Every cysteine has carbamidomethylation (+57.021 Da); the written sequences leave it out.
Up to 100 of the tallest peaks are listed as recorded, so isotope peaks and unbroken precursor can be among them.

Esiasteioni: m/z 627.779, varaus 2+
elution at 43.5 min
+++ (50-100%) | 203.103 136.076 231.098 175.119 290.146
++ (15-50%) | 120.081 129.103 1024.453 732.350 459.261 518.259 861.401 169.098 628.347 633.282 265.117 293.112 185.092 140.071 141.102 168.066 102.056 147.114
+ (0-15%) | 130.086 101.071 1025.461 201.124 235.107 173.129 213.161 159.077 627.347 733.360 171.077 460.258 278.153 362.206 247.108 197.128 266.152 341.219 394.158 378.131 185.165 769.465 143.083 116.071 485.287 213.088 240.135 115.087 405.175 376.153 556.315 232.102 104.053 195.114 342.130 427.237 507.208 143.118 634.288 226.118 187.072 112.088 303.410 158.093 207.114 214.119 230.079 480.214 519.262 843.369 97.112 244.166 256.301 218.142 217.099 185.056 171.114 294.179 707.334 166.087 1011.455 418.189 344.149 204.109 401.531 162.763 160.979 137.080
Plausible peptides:
  TEYEVDLDDR | secure
Mods: none | Explained intensity: 55% | Order taken from the database: T1-E2
Matched peaks: 102.056 imm(E), 112.088 imm(R-NH3), 136.076 imm(Y), 137.080 imm(Y) M+1, 158.093 y1-NH3, 175.119 y1, 203.103 a2, 204.109 a2 M+1, 213.088 b2-H2O, 231.098 b2, 232.102 b2 M+1, 265.117 int. EY-CO, 290.146 y2, 293.112 int. EY, 376.153 b3-H2O, 394.158 b3, 405.175 y3, 507.208 int. YEVD, 518.259 y4, 519.262 y4 M+1, 633.282 y5, 634.288 y5 M+1, 732.350 y6, 843.369 y7-H2O, 861.401 y7, 1024.453 y8, 1025.461 y8 M+1

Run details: Sample source (organism): Felis catus. Tissue homogenized in 8 M urea, reduced (TCEP), alkylated (iodoacetamide), trypsin digested, C18 cleaned; nanoLC DDA on Q Exactive HF, mostly 4 h gradients, three replicate runs per tissue. Recorded for this sample: material: brain tissue; health: healthy. Protease used: trypsin. Fragmentation by HCD; spectra measured on Q Exactive HF.